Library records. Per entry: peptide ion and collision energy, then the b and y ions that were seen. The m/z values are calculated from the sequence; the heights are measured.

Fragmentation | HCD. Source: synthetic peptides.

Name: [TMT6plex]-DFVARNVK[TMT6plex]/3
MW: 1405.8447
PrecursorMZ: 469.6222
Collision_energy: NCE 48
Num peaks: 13
345.197 999 b1
373.248 20 y4++
376.276 689 y1
408.766 30 y5++
409.740 130 b5++
458.301 10 y6++
466.761 30 b6++
475.344 190 y2
492.266 819 b2
531.835 90 y7++
589.387 130 y3
591.334 350 b3
662.371 150 b4

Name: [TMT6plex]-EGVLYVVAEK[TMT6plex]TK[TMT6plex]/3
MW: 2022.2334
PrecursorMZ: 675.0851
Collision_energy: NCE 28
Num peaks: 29
359.213 509 b1
376.276 699 y1
416.234 320 b2
417.794 629 y3++
477.323 490 y2
482.316 240 y4++
515.303 779 b3
517.834 569 y5++
567.368 420 y6++
616.903 270 y7++
628.387 939 b4
698.434 569 y8++
754.976 470 y9++
773.966 380 b10++
791.450 999 b5
804.510 90 y10++
824.490 190 b11++
833.021 679 y11++
834.581 220 y3
890.518 749 b6
963.624 240 y4
989.587 410 b7
1034.661 619 y5
1060.624 210 b8
1133.729 460 y6
1189.667 240 b9
1232.798 180 y7
1395.861 170 y8
1508.945 60 y9

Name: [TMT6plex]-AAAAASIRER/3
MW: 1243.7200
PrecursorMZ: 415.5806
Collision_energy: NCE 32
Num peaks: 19
175.119 999 y1
287.177 50 y4++
301.207 50 b1
304.162 170 y2
372.244 230 b2
401.730 40 y7++
437.249 80 y8++
460.263 50 y3
471.290 100 b8++
472.767 210 y9++
514.319 609 b4
535.811 200 b9++
573.347 50 y4
585.356 250 b5
660.379 40 y5
672.388 230 b6
731.416 80 y6
802.453 80 y7
873.490 60 y8

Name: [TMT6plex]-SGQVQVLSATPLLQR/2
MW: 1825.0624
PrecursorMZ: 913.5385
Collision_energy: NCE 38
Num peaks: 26
175.119 490 y1
303.178 120 y2
317.202 300 b1
374.224 240 b2
416.262 80 y3
502.282 999 b3
529.346 30 y4
601.351 500 b4
626.398 360 y5
727.446 120 y6
729.409 919 b5
798.483 120 y7
828.478 589 b6
885.515 310 y8
941.562 340 b7
998.599 390 y9
1028.594 170 b8
1097.668 240 y10
1099.631 140 b9
1200.679 220 b10
1225.726 340 y11
1324.795 190 y12
1410.815 50 b12
1452.853 40 y13
1509.875 80 y14
1651.958 40 b14

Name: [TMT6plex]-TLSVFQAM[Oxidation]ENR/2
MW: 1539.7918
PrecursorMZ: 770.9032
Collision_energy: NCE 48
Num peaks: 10
175.119 579 y1
289.162 529 y2
331.218 749 b1
418.204 140 y3
444.302 460 b2
531.334 999 b3
630.402 619 b4
777.471 240 b5
905.529 90 b6
976.567 20 b7

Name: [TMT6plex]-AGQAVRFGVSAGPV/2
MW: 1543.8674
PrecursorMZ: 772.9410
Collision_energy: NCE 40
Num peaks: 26
215.139 999 y2
272.160 270 y3
301.207 310 b1
343.198 30 y4
358.229 120 b2
430.230 50 y5
480.285 20 b7++
486.287 290 b3
508.796 50 b8++
557.324 400 b4
558.330 130 b9++
601.846 170 b10++
637.364 100 b11++
656.393 270 b5
665.875 170 b12++
714.401 50 b13++
889.489 50 y9
988.557 50 y10
1016.584 40 b8
1059.595 70 y11
1115.652 20 b9
1187.653 30 y12
1202.684 20 b10
1244.675 150 y13
1273.721 40 b11
1330.743 60 b12

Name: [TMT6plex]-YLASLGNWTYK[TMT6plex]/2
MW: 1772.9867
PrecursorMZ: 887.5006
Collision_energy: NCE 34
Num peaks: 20
376.276 669 y1
393.234 999 b1
506.318 829 b2
539.339 549 y2
577.355 699 b3
640.387 509 y3
664.387 599 b4
777.471 360 b5
826.466 290 y4
834.492 240 b6
940.509 170 y5
948.535 350 b7
997.530 599 y6
1110.615 260 y7
1134.615 170 b8
1197.646 420 y8
1235.662 160 b9
1268.684 440 y9
1381.768 310 y10
1398.725 70 b10

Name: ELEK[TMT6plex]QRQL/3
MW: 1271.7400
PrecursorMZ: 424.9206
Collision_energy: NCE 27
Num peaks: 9
132.102 70 y1
243.134 110 b2
416.262 250 y3
451.293 639 y5++
507.301 320 b6++
515.814 999 y6++
544.320 380 y4
571.330 50 b7++
572.356 180 y7++

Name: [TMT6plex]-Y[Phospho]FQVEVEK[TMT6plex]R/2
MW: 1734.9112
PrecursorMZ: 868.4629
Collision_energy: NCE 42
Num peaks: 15
175.119 869 y1
445.269 100 y5++
473.200 999 b1
532.377 759 y2
620.268 420 b2
661.419 250 y3
748.327 769 b3
760.488 500 y4
781.407 120 b8++
847.395 340 b4
889.530 250 y5
976.438 460 b5
988.599 210 y6
1075.506 190 b6
1263.726 260 y8